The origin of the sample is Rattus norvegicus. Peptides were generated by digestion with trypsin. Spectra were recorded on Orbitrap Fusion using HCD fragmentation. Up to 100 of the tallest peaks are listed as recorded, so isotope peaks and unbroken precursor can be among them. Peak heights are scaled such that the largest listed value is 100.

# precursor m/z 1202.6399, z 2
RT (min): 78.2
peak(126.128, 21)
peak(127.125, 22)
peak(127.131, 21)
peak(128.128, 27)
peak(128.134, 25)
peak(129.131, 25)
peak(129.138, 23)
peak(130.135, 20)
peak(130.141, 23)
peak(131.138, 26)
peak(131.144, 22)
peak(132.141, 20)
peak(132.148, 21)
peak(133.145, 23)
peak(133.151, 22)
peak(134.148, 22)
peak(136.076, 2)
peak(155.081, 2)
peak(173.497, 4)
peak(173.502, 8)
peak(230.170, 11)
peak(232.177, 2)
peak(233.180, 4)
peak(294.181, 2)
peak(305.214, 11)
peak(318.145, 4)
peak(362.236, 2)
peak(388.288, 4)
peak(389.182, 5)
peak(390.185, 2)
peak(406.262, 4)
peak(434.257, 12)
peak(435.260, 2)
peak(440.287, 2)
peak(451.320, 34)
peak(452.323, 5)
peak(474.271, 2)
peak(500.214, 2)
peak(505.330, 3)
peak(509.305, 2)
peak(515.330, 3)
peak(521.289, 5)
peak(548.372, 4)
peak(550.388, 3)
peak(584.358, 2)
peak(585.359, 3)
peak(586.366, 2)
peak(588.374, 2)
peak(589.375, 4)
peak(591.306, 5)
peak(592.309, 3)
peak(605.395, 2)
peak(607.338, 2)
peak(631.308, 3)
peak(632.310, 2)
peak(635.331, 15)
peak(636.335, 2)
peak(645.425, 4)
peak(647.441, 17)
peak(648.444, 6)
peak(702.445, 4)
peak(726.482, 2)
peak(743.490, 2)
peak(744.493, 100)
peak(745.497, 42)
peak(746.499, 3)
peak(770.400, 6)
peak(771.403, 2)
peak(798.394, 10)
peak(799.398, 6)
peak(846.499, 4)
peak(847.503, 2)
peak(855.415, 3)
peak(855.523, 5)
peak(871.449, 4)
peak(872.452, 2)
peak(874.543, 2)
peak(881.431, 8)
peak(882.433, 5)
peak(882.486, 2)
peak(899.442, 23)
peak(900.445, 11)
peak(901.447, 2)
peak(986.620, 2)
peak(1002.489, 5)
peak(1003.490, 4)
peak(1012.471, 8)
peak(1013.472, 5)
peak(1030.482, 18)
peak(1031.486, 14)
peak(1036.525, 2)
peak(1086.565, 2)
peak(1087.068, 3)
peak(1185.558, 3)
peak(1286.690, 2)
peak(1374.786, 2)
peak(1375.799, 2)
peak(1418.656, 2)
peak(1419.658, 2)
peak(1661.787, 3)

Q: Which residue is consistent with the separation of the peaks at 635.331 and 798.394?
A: The gap amounts to 163.063; the matching residue is tyrosine (Y) at residue mass 163.063.

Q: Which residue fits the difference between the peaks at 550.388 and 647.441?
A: Gap: 97.053 | Match: proline (P) | Residue mass: 97.053

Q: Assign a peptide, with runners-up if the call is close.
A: [TMTpro]-ESNYTMPGYALEPPVK[TMTpro], probability 99%

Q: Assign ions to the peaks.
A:
* 126.128 = tag reporter
* 127.125 = tag reporter
* 127.131 = tag reporter
* 128.128 = tag reporter
* 128.134 = tag reporter
* 129.131 = tag reporter
* 129.138 = tag reporter
* 130.135 = tag reporter
* 130.141 = tag reporter
* 131.138 = tag reporter
* 131.144 = tag reporter
* 132.141 = tag reporter
* 132.148 = tag reporter
* 133.145 = tag reporter
* 133.151 = tag reporter
* 134.148 = tag reporter
* 136.076 = Imm-Y
* 155.081 = PG internal
* 294.181 = PPV internal
* 305.214 = intact tag
* 318.145 = PGY internal
* 389.182 = PGYA internal
* 390.185 = PGYA internal iso1
* 406.262 = a1
* 434.257 = b1
* 435.260 = b1 iso1
* 451.320 = y1
* 452.323 = y1 iso1
* 521.289 = b2
* 550.388 = y2
* 607.338 = a3
* 631.308 = PGYALE internal
* 632.310 = PGYALE internal iso1
* 635.331 = b3
* 636.335 = b3 iso1
* 647.441 = y3
* 648.444 = y3 iso1
* 726.482 = y4-H2O
* 744.493 = y4
* 745.497 = y4 iso1
* 746.499 = y4 iso2
* 770.400 = a4
* 771.403 = a4 iso1
* 798.394 = b4
* 799.398 = b4 iso1
* 855.523 = y5-H2O
* 871.449 = a5
* 872.452 = a5 iso1
* 881.431 = b5-H2O
* 882.433 = b5-H2O iso1
* 899.442 = b5
* 900.445 = b5 iso1
* 901.447 = b5 iso2
* 986.620 = y6
* 1002.489 = a6
* 1003.490 = a6 iso1
* 1012.471 = b6-H2O
* 1013.472 = b6-H2O iso1
* 1030.482 = b6
* 1031.486 = b6 iso1
* 1374.786 = y10
* 1375.799 = y10 iso1
* 1418.656 = b10
* 1419.658 = b10 iso1

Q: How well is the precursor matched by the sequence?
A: The m/z should be 1202.6393 in theory, so the error is +0.5 ppm.

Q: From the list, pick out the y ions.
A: y1, y2, y3, y4, y6 and y10.

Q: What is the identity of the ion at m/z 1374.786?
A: At m/z 1374.786: y10, corresponding to the last 10 residues (PGYALEPPVK), charge 1+.